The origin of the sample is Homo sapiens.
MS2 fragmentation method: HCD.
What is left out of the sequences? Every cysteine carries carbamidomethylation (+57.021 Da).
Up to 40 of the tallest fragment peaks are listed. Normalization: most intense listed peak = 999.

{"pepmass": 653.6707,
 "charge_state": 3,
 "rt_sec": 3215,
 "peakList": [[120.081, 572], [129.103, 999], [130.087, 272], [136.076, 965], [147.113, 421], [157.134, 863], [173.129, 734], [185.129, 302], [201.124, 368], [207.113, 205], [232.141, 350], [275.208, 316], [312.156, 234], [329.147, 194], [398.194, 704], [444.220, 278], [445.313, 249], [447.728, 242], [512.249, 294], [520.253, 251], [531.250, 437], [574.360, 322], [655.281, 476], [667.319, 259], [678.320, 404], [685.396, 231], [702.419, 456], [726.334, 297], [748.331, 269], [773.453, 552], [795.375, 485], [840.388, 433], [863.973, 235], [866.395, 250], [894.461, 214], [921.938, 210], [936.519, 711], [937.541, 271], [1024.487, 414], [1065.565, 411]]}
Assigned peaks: Imm-F 120.081, y1-H2O 129.103, y1-NH3 130.087, Imm-Y 136.076, y1 147.113, y2 275.208, int(AQE) 329.147, b7^2 398.194, y4 445.313, b8^2 447.728, b9^2 512.249, b5 520.253, y5 574.360, b6 667.319, y6-NH3 685.396, y6 702.419, y7 773.453, b7 795.375, y8 936.519, y9 1065.565
Candidate: PDGHLFQVEYAQEAVKK (very strong, 99%)
Modifications: none; Matched intensity: 55%; Cleavages seen: 11 of 16; Observed mass: 1957.990 Da; Order not fixed by the main ion series: P1-L5, A14-V15